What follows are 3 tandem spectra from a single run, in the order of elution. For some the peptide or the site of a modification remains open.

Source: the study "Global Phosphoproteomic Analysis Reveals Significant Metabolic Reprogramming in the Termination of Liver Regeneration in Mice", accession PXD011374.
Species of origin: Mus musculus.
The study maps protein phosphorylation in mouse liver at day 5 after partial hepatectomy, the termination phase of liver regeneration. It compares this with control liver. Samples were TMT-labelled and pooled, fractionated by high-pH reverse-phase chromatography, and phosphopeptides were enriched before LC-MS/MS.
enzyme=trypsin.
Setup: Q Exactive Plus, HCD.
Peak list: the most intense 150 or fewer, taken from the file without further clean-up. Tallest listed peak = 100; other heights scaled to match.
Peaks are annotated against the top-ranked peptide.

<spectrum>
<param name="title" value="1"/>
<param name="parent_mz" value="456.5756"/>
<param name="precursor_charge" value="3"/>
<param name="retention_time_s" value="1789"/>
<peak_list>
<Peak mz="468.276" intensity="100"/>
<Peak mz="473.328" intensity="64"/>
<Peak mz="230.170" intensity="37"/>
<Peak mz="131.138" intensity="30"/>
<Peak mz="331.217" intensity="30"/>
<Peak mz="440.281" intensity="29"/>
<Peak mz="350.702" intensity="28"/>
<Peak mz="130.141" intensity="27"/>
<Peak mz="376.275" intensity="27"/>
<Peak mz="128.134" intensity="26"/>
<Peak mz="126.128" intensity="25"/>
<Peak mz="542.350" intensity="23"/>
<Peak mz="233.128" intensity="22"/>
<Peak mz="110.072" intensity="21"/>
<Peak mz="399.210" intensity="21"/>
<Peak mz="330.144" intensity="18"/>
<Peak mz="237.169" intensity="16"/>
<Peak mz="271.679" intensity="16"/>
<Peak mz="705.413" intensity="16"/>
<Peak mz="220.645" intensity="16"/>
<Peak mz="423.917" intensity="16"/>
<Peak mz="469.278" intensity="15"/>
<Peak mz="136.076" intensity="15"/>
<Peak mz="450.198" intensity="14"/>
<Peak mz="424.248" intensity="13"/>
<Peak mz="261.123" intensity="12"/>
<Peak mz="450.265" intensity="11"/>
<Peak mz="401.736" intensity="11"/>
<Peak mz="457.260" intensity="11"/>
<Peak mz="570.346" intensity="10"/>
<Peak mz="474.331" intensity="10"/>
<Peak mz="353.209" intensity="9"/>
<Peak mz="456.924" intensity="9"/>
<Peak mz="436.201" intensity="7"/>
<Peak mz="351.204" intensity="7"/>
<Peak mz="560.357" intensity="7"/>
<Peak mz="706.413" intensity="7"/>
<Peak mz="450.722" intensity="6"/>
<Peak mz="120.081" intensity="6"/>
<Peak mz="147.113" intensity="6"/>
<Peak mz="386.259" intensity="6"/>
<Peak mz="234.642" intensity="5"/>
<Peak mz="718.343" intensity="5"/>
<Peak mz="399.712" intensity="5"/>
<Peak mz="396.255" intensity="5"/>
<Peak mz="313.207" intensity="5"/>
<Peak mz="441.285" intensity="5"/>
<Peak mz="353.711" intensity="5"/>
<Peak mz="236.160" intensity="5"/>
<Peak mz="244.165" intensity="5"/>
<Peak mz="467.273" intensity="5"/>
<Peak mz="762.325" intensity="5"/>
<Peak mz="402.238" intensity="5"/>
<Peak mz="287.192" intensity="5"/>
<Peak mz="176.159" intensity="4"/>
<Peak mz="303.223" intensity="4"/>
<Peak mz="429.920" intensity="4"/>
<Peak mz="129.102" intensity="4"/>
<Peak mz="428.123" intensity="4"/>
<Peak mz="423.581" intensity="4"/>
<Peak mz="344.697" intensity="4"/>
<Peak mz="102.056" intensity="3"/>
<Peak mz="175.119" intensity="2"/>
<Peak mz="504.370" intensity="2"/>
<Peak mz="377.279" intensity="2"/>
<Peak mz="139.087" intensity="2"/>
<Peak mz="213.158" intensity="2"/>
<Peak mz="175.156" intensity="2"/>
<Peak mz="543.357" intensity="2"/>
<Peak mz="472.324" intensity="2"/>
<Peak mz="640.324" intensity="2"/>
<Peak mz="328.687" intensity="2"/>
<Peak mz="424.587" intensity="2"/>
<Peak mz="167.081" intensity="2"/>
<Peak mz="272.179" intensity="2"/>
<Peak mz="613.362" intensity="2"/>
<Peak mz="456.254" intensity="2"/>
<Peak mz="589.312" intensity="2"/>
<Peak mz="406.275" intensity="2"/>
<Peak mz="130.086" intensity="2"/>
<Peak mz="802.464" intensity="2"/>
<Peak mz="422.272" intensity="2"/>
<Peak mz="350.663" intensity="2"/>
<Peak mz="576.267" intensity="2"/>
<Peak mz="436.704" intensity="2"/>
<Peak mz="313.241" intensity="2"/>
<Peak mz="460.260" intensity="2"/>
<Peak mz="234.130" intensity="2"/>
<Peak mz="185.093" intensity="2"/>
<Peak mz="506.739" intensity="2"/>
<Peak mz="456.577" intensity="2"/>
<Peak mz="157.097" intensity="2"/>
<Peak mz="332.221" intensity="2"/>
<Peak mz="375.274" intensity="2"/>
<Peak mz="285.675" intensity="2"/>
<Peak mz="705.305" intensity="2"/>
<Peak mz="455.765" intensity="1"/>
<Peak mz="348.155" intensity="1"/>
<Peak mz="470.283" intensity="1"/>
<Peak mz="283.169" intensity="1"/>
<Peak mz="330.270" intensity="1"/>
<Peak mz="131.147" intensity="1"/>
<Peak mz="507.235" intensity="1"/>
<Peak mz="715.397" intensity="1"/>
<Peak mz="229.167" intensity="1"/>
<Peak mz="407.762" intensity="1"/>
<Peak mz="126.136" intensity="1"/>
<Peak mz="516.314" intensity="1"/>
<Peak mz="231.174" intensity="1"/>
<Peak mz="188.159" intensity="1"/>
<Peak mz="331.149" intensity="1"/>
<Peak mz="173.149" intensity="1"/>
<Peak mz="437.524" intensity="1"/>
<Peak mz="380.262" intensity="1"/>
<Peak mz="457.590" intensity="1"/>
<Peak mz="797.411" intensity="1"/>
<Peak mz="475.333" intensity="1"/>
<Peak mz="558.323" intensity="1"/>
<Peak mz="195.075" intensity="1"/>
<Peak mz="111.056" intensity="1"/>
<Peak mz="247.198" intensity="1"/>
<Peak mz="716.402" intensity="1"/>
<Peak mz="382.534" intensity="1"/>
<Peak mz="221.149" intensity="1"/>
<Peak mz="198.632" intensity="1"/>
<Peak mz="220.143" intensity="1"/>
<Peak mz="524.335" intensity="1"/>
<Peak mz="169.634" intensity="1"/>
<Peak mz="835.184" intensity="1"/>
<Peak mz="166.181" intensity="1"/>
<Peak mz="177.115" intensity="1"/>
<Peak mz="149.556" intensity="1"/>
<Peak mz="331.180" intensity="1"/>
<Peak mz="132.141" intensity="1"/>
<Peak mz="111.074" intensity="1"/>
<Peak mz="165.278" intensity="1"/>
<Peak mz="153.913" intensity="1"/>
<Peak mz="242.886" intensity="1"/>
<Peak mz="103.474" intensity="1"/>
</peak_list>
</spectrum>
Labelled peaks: 110.07 -> imm(H) | 111.07 -> imm(H) isotope | 126.13 -> reporter ion | 126.14 -> reporter ion | 128.13 -> reporter ion | 130.14 -> reporter ion | 131.14 -> reporter ion | 131.15 -> reporter ion | 132.14 -> reporter ion isotope | 136.08 -> imm(Y) | 230.17 -> tag ion | 231.17 -> tag ion isotope | 233.13 -> int(PY-28) | 234.13 -> int(PY-28) isotope | 234.64 -> b2^2+ | 237.17 -> y2^2+ | 261.12 -> int(PY) | 271.68 -> y3-98^2+ | 272.18 -> y3-98^2+ isotope | 283.17 -> b3^2+ | 303.22 -> a1 | 331.22 -> b1 | 332.22 -> b1 isotope | 353.21 -> y4-98^2+ | 353.71 -> y4-98^2+ isotope | 376.28 -> y1 | 377.28 -> y1 isotope | 399.21 -> b5-98^2+ | 399.71 -> b5-98^2+ isotope | 401.74 -> y5-98^2+ | 402.24 -> y5-98^2+ isotope | 423.92 -> precursor-98^3+ | 424.25 -> precursor-98^3+ isotope | 428.12 -> int(PYS(ph)) | 440.28 -> a2 | 441.29 -> a2 isotope | 450.27 -> b2-18 | 450.72 -> y5^2+ | 456.58 -> precursor^3+ | 468.28 -> b2 | 469.28 -> b2 isotope | 470.28 -> b2 2nd isotope | 473.33 -> y2 | 474.33 -> y2 isotope | 475.33 -> y2 2nd isotope | 542.35 -> y3-98 | 543.36 -> y3-98 isotope | 640.32 -> y3 | 705.41 -> y4-98 | 706.41 -> y4-98 isotope | 797.41 -> b5-98 | 802.46 -> y5-98
Peptide call: (tmt)-THPYS(ph)PK(tmt)
P(correct): 99%
PTMs: a TMT 6/10/11-plex tag on the N-terminus, phosphorylation on S5 and a TMT 6/10/11-plex tag on K7; Monoisotopic mass: 1366.7052 Da; Precursor mass error: -0.2 ppm; Intensity explained: 71%; Cleavages seen: 6 of 6; Measured neutral mass: 1366.705 Da

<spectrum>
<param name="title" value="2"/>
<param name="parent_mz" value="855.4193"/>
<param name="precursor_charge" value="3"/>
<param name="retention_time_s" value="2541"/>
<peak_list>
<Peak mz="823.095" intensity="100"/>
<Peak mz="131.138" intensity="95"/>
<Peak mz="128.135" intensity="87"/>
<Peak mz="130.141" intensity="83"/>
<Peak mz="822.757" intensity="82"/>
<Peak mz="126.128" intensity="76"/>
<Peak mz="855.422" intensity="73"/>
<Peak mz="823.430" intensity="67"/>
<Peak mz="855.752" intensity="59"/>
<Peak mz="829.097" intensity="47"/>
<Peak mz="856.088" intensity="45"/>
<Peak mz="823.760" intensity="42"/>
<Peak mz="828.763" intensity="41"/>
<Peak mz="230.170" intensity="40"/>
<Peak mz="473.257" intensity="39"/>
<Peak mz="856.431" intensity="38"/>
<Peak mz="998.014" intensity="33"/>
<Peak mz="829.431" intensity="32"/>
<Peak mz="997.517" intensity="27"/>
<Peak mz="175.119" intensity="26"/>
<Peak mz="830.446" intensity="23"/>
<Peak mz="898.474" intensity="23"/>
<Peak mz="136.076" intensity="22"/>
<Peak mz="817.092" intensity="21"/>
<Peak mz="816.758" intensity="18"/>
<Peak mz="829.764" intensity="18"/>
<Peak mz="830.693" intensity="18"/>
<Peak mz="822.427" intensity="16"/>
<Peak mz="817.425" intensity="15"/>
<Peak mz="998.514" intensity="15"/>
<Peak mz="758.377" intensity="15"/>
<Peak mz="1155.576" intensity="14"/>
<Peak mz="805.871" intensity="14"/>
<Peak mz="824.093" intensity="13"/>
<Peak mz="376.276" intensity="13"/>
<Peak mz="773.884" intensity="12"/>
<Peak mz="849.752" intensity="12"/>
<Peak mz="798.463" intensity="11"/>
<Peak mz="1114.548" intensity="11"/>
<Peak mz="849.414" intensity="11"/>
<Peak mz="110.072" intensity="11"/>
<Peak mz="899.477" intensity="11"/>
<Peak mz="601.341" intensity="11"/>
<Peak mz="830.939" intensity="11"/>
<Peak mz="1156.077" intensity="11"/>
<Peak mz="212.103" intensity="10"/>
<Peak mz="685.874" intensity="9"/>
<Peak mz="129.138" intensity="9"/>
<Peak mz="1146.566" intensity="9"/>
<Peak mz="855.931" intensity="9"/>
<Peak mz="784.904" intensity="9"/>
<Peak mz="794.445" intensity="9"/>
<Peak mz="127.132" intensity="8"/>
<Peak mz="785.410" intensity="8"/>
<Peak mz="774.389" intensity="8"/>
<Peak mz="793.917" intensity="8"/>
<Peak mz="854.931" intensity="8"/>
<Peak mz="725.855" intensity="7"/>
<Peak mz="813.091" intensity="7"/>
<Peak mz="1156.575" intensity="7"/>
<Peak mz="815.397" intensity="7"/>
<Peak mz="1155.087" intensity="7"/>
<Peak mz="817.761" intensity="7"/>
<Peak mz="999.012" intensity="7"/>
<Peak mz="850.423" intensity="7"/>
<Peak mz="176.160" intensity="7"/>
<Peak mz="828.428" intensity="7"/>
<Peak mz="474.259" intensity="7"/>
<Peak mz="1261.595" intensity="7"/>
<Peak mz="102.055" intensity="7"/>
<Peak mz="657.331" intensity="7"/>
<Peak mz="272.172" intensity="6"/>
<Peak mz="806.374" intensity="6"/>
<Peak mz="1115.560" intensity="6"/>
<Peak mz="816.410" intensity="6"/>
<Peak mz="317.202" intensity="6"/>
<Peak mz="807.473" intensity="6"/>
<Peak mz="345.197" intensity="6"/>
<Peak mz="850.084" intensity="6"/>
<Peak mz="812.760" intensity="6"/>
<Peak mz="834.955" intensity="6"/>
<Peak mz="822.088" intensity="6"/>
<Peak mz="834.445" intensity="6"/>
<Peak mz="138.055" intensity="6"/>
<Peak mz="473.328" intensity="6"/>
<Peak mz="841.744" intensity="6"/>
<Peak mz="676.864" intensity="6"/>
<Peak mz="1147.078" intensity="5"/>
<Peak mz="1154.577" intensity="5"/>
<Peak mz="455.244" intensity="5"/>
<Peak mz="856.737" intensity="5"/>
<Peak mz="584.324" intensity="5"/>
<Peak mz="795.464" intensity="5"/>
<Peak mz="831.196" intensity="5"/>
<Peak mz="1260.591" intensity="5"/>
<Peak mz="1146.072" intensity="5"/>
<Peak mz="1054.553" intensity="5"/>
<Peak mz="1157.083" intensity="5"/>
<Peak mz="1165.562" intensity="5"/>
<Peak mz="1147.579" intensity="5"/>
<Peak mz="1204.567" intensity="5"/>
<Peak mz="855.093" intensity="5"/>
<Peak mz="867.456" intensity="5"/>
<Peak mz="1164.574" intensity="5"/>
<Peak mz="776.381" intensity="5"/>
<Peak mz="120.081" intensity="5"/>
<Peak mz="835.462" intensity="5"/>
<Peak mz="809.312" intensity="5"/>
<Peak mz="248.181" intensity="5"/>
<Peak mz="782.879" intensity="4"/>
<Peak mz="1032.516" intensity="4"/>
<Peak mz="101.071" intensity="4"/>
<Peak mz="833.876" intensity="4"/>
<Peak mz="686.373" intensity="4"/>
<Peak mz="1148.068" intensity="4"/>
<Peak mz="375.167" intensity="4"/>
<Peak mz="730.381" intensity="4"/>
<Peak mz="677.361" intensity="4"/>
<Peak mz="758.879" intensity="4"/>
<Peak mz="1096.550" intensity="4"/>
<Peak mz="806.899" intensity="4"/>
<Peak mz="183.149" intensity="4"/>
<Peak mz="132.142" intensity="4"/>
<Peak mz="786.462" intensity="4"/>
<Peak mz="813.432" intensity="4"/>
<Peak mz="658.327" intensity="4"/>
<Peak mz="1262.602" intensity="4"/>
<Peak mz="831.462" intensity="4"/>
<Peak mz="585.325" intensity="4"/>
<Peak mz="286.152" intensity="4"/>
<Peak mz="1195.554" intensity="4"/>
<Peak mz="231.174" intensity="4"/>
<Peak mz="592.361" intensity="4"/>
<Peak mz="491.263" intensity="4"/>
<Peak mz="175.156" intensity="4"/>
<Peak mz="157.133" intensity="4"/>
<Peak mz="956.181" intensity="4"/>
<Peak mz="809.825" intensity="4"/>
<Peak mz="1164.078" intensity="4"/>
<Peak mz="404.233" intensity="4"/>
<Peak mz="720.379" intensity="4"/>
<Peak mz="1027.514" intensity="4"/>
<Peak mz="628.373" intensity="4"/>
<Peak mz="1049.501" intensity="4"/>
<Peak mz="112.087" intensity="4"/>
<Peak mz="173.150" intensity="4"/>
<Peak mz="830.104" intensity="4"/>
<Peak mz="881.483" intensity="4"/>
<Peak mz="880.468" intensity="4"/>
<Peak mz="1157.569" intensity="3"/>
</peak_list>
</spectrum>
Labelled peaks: 101.07 -> imm(Q) | 102.06 -> imm(E) | 112.09 -> imm(R-17) | 120.08 -> imm(F) | 126.13 -> reporter ion | 127.13 -> reporter ion | 128.14 -> reporter ion | 129.14 -> reporter ion | 130.14 -> reporter ion | 131.14 -> reporter ion | 132.14 -> reporter ion isotope | 136.08 -> imm(Y) | 175.12 -> y1 | 230.17 -> tag ion | 231.17 -> tag ion isotope | 286.15 -> y2-17 | 317.20 -> b1 | 404.23 -> b2 | 473.26 -> b3-98 | 474.26 -> b3-98 isotope | 601.34 -> y6 | 676.86 -> b8-98^2+ | 677.36 -> b8-98^2+ isotope | 720.38 -> b9-98^2+ | 725.86 -> b8^2+ | 730.38 -> y7 | 784.90 -> b10-98^2+ | 785.41 -> b10-98^2+ isotope | 793.92 -> y13^2+ | 822.76 -> precursor-98^3+ | 823.10 -> precursor-98^3+ isotope | 823.43 -> precursor-98^3+ 2nd isotope | 823.76 -> precursor-98^3+ 3rd isotope | 849.41 -> precursor-18^3+ | 849.75 -> precursor-18^3+ isotope | 850.08 -> precursor-18^3+ 2nd isotope | 850.42 -> precursor-18^3+ 3rd isotope | 855.42 -> precursor^3+ | 855.75 -> precursor^3+ isotope | 856.09 -> precursor^3+ 2nd isotope | 867.46 -> y14^2+ | 880.47 -> y9-18 | 898.47 -> y9 | 899.48 -> y9 isotope | 997.52 -> y16^2+ | 998.01 -> y16^2+ isotope | 998.51 -> y16^2+ 2nd isotope | 999.01 -> y16^2+ 3rd isotope | 1027.51 -> y10 | 1096.55 -> y11-18 | 1114.55 -> y11 | 1115.56 -> y11 isotope | 1146.57 -> b18-98^2+ | 1195.55 -> b18^2+
Peptide call: (tmt)-SSS(ph)PYFK(tmt)DSEPAEAGGIQR
P(correct): 98%
PTMs: a TMT 6/10/11-plex tag on the N-terminus, phosphorylation on S3 and a TMT 6/10/11-plex tag on K7; Monoisotopic mass: 2563.2361 Da; Precursor mass error: -0.0 ppm; Intensity explained: 61%; Cleavages seen: 11 of 18; Measured neutral mass: 2563.236 Da
Probably mixed in: (tmt)-DGPM(ox)C(cam)MHDNQGGAPNYYPNSFSAPEQQR, 4+, precursor 854.12. Ions: 657.33 -> y5 | 815.40 -> y7 | 1049.50 -> y9 | 1260.59 -> y11

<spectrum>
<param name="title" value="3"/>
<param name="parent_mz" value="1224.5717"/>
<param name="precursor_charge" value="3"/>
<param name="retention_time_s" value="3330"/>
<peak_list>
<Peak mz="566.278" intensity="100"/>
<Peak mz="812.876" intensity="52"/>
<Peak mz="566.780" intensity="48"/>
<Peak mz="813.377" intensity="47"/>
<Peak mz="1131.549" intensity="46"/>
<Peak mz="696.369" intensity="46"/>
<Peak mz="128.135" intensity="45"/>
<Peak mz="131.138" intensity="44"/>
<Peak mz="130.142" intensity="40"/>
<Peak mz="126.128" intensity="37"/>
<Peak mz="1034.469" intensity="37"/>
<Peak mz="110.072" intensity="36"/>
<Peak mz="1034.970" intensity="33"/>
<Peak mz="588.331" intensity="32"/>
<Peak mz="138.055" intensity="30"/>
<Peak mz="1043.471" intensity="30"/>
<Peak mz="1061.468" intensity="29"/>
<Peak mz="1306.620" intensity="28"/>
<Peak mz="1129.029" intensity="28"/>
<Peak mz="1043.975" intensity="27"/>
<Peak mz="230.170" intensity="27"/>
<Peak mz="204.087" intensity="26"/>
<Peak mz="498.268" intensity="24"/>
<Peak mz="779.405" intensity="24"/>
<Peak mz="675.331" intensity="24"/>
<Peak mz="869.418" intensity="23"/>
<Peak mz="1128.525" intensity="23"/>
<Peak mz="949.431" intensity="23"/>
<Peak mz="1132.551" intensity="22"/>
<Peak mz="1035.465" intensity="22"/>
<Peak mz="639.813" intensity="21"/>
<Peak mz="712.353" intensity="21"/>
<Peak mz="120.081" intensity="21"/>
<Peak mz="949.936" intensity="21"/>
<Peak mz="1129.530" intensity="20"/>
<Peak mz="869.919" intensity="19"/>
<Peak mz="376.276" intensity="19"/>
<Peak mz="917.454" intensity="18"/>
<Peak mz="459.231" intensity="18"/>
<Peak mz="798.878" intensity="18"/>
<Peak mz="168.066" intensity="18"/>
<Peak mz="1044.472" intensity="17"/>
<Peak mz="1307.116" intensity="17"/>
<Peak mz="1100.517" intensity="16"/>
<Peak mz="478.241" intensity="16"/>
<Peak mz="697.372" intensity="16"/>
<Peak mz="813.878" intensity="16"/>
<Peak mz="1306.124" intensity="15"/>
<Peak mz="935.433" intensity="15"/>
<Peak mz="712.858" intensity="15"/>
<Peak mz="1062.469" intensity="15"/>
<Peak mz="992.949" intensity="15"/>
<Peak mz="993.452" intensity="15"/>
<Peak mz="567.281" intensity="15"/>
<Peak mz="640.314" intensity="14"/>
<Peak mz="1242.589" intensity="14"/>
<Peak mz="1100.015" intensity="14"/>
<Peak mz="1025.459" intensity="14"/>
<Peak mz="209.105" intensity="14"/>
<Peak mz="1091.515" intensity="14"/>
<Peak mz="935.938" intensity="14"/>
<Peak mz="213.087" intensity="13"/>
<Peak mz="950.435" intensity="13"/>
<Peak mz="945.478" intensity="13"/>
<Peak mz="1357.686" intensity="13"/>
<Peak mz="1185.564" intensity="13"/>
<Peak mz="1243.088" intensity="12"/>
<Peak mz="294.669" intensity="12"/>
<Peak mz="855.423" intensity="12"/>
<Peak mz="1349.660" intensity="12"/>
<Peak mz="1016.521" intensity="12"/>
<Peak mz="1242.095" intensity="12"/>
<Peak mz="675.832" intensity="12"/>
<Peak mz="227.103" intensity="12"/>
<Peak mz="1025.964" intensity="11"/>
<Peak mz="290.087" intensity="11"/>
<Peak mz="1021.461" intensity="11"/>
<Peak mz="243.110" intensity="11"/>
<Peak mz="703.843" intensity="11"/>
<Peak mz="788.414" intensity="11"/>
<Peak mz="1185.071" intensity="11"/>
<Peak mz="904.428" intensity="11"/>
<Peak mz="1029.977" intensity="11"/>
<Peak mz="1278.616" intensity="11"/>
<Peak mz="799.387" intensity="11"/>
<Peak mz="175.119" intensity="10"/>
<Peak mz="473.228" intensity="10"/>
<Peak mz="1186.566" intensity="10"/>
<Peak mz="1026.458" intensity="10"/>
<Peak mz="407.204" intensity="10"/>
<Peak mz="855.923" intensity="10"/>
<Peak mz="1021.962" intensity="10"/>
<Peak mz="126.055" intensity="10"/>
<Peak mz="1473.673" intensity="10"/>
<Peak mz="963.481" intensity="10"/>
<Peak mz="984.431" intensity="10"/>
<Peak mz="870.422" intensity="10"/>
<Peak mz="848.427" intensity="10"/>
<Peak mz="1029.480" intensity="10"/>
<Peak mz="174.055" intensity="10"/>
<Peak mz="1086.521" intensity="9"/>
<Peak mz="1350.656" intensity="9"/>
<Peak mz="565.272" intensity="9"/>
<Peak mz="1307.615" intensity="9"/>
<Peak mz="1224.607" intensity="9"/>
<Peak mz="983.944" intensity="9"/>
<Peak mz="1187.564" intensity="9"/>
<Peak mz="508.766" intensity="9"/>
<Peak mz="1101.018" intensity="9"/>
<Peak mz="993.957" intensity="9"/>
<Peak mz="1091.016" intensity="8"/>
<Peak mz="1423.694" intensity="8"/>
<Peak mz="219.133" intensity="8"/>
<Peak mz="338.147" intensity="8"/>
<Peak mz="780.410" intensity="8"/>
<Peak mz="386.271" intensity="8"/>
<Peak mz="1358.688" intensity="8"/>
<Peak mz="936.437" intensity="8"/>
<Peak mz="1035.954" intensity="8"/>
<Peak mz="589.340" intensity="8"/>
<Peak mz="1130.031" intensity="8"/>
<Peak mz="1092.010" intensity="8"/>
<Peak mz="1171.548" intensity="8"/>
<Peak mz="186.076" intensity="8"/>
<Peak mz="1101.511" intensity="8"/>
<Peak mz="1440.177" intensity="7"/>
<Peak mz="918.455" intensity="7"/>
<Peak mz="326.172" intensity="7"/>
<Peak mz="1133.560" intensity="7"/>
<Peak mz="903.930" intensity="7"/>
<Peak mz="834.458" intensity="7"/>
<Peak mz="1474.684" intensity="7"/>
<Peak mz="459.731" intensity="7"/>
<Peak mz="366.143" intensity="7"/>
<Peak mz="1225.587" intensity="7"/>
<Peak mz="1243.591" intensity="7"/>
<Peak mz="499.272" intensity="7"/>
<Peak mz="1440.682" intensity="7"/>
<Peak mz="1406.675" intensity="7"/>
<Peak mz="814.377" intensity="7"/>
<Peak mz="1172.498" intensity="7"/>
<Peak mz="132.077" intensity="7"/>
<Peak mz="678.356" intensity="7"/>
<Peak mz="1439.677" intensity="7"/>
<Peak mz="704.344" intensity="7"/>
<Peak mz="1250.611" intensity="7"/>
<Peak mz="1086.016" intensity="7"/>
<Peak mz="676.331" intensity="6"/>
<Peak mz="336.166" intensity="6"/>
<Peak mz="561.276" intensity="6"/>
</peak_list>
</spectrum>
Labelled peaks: none made
Peptide call: no confident match
Measured neutral mass: 3670.693 Da